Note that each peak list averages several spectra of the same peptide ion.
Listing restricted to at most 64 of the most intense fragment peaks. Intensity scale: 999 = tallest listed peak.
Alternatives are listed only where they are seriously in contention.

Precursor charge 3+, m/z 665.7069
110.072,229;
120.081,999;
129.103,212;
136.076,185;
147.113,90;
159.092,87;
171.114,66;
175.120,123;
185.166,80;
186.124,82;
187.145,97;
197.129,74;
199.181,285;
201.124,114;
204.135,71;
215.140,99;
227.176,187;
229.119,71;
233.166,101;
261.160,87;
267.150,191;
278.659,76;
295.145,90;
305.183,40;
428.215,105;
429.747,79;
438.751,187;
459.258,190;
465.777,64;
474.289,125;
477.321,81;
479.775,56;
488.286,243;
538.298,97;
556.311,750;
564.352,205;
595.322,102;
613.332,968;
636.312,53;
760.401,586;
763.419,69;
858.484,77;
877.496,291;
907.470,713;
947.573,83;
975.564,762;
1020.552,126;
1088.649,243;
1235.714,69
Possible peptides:
* IILHSPTNVIFFGPPGTGK (prob. 0.99)
Mods: none | Molecular formula: C95H147N23O24 | Calculated monoisotopic mass: 1994.0989 Da | Bond coverage: 13 of 18 | Order not fixed by the main ion series: L3-H4, P6-N8, P15-G16
Marked peaks: 120.08 (immonium F), 613.33 (y7), 975.56 (b9), 556.31 (y6), 907.47 (y9), 760.40 (y8), 199.18 (a2), 1088.65 (b10), 488.29 (b9++), 110.07 (immonium H), 129.10 (y1-H2O), 564.35 (b5), 267.15 (internal FF-CO), 459.26 (y5), 438.75 (b8++), 227.18 (b2), 1020.55 (y10), 595.32 (y7-H2O), 233.17 (internal IF-CO), 538.30 (y6-H2O), 147.11 (y1), 295.15 (internal FF), 261.16 (internal IF), 947.57 (a9), 186.12 (y2-H2O), 477.32 (b4), 429.75 (b8-H2O++), 858.48 (b8-H2O), 278.66 (y6++), 204.14 (y2), 1235.71 (b11), 479.78 (b9-NH3++), 305.18 (y3)

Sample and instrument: Source organism: Escherichia coli. The fragmentation method was HCD.